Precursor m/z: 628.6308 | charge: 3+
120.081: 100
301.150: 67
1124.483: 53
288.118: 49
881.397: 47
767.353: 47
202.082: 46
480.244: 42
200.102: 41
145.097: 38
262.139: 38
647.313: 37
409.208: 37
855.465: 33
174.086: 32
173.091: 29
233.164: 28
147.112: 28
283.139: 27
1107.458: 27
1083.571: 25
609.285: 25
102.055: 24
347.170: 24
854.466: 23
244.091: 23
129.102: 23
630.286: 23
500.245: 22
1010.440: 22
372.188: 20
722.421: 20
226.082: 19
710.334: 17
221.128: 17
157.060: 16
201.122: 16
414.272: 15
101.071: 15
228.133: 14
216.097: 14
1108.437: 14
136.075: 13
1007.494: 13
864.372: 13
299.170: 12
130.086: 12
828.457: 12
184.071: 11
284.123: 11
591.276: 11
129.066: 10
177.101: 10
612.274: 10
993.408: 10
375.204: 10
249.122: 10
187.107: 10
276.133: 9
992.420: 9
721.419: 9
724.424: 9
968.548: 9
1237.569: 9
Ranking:
  NSVAQFINENGTEAFDK 99%
Modifications: none | Calculated mass: 1882.8697 Da | Bonds covered: 15 of 16 | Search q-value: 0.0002 | Precursor neutral mass: 1882.871 Da | Order not shown by the fragments: N1-S2
Identified fragments:
- 101.071: immonium Q
- 102.055: immonium E
- 120.081: immonium F
- 129.102: y1-H2O
- 130.086: y1-NH3
- 147.112: y1
- 174.086: a2
- 184.071: b2-H2O
- 187.107: int SV
- 200.102: int AQ
- 202.082: b2
- 216.097: int NE-CO
- 226.082: int NE-H2O
- 228.133: int IN
- 244.091: int NE
- 262.139: y2
- 276.133: int QF
- 283.139: b3-H2O
- 284.123: b3-NH3
- 288.118: int GTE
- 299.170: int VAQ
- 301.150: b3
- 347.170: int AQF
- 372.188: b4
- 375.204: int FIN
- 409.208: y3
- 480.244: y4
- 500.245: b5
- 591.276: y5-H2O
- 609.285: y5
- 630.286: b6-NH3
- 647.313: b6
- 710.334: y6
- 767.353: y7
- 864.372: y8-NH3
- 881.397: y8
- 993.408: y9-NH3
- 1010.440: y9
- 1107.458: y10-NH3
- 1124.483: y10
- 1237.569: y11

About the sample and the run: The sample was prepared from Marchantia polymorpha. Enzymatic digestion was performed using trypsin. Spectra were recorded on Q Exactive Plus using HCD fragmentation.